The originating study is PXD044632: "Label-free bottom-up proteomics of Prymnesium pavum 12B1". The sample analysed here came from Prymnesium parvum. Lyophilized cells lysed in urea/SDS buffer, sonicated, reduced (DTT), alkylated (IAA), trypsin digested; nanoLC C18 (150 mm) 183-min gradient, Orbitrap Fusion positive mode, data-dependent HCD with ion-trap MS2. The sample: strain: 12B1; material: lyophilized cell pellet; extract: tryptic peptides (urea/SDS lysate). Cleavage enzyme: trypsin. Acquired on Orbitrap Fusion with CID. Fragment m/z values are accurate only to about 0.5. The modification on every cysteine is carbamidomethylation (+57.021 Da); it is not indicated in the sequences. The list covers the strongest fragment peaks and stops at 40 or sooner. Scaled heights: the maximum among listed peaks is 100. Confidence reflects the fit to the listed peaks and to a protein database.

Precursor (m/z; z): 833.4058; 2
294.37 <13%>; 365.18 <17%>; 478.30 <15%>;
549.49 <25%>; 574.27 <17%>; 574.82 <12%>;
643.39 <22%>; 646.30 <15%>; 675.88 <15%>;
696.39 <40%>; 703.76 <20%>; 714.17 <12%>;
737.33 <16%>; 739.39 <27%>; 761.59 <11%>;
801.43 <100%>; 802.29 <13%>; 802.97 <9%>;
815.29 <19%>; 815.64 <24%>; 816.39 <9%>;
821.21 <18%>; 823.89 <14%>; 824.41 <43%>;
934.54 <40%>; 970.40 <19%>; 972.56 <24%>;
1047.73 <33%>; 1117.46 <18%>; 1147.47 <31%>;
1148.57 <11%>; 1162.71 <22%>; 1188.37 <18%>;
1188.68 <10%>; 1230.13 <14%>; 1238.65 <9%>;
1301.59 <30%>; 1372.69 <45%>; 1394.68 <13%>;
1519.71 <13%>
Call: TSADEDLTHFALAFK
Posterior probability: 99%
Runners-up: -
Chemical formula: C75H112N18O25
Precursor error: -4.5 ppm
Bond coverage: 12 of 14
Protein: Mitochondrial-processing peptidase subunit alpha (AB1Y20_007074, A0AB34J273)
Order not shown by the fragments: T1-S2, T8-H9
Fragment annotation: y(2) at 294.37, y(3) at 365.18, y(4) at 478.30, y(5) at 549.49, y(11)++ at 646.30, y(6) at 696.39, y(12)++ at 703.76, y(13)++ at 739.39, b(8)-H2O at 815.29, parent-H2O++ at 824.41, y(8) at 934.54, b(9) at 970.40, y(9) at 1047.73, b(10) at 1117.46, y(10) at 1162.71, b(11) at 1188.37, b(12) at 1301.59, b(13) at 1372.69, b(14) at 1519.71